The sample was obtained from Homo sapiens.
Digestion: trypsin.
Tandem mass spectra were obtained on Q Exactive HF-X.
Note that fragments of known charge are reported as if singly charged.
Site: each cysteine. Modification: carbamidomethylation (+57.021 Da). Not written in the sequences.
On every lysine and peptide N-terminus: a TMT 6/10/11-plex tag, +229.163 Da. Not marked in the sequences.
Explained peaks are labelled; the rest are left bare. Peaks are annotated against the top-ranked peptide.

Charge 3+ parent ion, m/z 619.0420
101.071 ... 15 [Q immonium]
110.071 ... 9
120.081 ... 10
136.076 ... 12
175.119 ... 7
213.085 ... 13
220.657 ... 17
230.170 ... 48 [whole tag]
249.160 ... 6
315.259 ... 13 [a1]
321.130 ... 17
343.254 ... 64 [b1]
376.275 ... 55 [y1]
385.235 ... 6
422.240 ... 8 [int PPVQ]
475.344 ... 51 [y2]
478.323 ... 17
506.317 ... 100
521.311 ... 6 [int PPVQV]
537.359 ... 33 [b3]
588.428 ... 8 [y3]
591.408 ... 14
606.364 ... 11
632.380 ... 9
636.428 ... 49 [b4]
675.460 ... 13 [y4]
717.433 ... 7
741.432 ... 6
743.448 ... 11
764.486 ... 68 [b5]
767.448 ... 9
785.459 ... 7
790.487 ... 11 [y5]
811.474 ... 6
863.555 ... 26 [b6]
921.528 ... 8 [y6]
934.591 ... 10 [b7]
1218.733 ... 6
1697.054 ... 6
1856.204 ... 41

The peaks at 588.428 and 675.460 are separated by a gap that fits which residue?
That is a gap of 87.032, so it matches serine (S) (residue mass 87.032).

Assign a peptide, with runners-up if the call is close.
LPPVQVAMDSLVK 0.99

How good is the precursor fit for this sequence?
We calculate m/z 619.0424, so the error is -0.7 ppm.

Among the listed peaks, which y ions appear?
y1, y2, y3, y4, y5 and y6.

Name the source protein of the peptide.
Hydroxyacid-oxoacid transhydrogenase, mitochondrial (ADHFE1, Q8IWW8), residues 87 to 99.

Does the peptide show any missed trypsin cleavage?
No site was missed.